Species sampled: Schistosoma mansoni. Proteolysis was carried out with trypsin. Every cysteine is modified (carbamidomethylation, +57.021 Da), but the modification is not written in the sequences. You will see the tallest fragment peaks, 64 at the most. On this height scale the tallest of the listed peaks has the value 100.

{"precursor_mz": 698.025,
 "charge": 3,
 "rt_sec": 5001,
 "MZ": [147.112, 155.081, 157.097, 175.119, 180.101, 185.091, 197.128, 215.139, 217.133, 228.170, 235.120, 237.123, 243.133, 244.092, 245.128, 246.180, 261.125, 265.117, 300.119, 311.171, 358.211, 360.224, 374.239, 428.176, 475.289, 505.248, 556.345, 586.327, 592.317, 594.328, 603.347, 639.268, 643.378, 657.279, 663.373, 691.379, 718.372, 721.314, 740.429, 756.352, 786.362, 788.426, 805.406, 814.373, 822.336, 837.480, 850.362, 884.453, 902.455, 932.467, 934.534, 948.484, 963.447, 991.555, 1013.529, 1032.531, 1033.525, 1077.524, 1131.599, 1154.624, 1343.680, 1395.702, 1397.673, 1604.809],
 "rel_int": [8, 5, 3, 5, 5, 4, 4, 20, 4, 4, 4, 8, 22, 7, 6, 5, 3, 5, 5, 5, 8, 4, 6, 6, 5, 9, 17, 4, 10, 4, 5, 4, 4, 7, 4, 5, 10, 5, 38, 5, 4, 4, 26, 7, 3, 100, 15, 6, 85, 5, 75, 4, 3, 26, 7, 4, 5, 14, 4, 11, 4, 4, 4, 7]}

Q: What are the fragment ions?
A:
- 147.112: y1 +K
- 246.180: y2 +V
- 374.239: y4 +GA
- 475.289: y5 +T
- 603.347: y6 +Q
- 718.372: y7 +D
- 805.406: y8 +S
- 902.455: y9 +P
- 228.170: b2 +VK
- 948.484: b8
- 1077.524: b9 +E
- 884.453: y9-H2O
- 1013.529: b9-CH4SO
- 300.119: internal-PSD
- 358.211: internal-PFL
- 428.176: internal-PSDQ
- 505.248: internal-PFLM[+15.9949]

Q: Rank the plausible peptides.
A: VKPFLM[+15.9949]SEEIPSDQTGAVK (secure)

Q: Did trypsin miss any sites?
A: It has none.

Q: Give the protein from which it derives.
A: Protein disulfide-isomerase (G4LYC3), residues 346 to 364; number of other genes with the same peptide: 1.

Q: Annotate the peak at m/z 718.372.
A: m/z 718.372 is y7: the last 7 residues (DQTGAVK), charge 1+.

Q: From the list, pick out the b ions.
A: b2, b8 and b9.